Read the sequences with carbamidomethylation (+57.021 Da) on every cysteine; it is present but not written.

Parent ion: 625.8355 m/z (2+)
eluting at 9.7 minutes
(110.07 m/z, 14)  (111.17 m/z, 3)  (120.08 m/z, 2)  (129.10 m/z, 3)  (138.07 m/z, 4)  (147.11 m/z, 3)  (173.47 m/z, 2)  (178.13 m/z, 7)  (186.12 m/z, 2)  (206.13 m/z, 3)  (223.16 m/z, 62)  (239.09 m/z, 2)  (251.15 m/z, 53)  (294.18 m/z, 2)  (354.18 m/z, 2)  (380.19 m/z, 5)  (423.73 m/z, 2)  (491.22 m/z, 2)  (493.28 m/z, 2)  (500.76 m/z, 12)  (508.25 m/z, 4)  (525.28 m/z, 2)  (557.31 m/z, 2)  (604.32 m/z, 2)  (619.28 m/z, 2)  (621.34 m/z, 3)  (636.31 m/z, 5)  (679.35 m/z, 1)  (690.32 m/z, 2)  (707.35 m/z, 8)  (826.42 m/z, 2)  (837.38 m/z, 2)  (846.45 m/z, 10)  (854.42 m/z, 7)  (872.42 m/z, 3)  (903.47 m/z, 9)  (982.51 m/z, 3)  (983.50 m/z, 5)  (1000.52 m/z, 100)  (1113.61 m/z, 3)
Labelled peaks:
- 110.07: Imm-H
- 120.08: Imm-F
- 129.10: y1-18
- 147.11: y1
- 223.16: a2
- 251.15: b2
- 294.18: y2
- 354.18: int PQQ
- 380.19: int PGPQ
- 423.73: y7(2+)
- 493.28: y4
- 500.76: y9(2+)
- 508.25: int PGPQQ
- 557.31: y10(2+)
- 604.32: y5-17
- 621.34: y5
- 636.31: int PGPQQQ
- 846.45: y7
- 903.47: y8
- 983.50: y9-17
- 1000.52: y9
- 1113.61: y10
Peptide: HLPGPQQQAFK [confident, 99%]
Chemical formula: C57H87N17O15; Calculated mass: 1249.6568 Da; Backbone bonds with an ion: 8 of 10; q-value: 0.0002; Order taken from the database: P5-Q6, Q8-A9

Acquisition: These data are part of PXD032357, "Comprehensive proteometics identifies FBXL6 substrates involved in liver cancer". The sample was prepared from Mus musculus. Conditions of this sample: material: liver tissue; health: tumour-adjacent tissue. Proteolytic enzyme: trypsin. Which instrument and fragmentation? Orbitrap Fusion and HCD.